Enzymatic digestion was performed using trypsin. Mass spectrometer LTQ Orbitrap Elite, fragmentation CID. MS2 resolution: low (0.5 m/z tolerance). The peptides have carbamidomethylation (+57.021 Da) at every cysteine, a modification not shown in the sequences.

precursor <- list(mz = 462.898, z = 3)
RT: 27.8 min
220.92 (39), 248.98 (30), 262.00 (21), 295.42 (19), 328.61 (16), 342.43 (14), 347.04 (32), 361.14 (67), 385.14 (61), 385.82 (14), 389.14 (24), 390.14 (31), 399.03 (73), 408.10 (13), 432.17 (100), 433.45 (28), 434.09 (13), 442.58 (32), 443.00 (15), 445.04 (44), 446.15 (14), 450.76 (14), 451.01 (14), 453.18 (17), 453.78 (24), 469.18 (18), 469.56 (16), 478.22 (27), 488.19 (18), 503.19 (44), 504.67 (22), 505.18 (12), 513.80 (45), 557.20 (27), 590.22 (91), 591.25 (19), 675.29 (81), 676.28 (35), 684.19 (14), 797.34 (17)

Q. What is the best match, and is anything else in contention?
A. TGEHCVLSAAVSR
P(correct): 99%
Lower-ranked matches: none found

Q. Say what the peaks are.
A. 262.00 (y2); 361.14 (y3); 390.14 (b7-H2O++); 399.03 (b7++); 432.17 (y4); 442.58 (b8++); 469.18 (b9-H2O++); 478.22 (b9++); 503.19 (y5); 504.67 (b10-H2O++); 513.80 (b10++); 590.22 (y6); 591.25 (y6 M+1); 684.19 (b6); 797.34 (b7)